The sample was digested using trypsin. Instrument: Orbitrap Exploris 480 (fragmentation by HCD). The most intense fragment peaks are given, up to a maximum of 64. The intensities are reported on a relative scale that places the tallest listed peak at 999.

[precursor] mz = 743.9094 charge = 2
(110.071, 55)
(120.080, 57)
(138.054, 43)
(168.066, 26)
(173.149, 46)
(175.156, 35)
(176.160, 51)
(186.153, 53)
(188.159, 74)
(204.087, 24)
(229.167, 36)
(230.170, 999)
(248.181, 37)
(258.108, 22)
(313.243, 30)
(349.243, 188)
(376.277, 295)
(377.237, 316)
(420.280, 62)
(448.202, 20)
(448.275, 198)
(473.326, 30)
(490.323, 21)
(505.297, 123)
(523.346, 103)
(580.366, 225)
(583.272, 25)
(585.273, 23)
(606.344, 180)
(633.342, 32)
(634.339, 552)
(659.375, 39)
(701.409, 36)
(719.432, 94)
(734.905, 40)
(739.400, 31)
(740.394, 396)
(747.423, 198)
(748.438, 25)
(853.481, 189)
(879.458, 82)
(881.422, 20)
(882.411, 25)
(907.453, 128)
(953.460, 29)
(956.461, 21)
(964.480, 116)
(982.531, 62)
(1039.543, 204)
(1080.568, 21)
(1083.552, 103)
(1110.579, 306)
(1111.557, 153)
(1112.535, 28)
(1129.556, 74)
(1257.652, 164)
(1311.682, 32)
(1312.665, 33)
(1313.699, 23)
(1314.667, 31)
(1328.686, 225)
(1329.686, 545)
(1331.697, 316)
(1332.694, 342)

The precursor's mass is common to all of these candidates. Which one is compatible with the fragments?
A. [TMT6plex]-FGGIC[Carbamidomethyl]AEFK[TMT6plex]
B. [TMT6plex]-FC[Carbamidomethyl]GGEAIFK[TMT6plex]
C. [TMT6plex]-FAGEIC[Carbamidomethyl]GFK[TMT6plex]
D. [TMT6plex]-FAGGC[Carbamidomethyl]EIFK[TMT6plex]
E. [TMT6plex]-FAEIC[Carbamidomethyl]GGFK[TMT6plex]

The answer is C, [TMT6plex]-FAGEIC[Carbamidomethyl]GFK[TMT6plex].

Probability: 0.99
Ion assignments:
y1: 376.277
y2: 523.346
y3: 580.366
y4: 740.394
y5: 853.481
y6: 982.531
y7: 1039.543
y8: 1110.579
b1: 377.237
b2: 448.275
b3: 505.297
b4: 634.339
b5: 747.423
b6: 907.453
b7: 964.480
b8: 1111.557
a1: 349.243
a2: 420.280
a4: 606.344
a5: 719.432
a6: 879.458
a8: 1083.552
p-H2O++: 734.905
int AGE: 258.108
imm. F: 120.080
cleaved tag: 230.170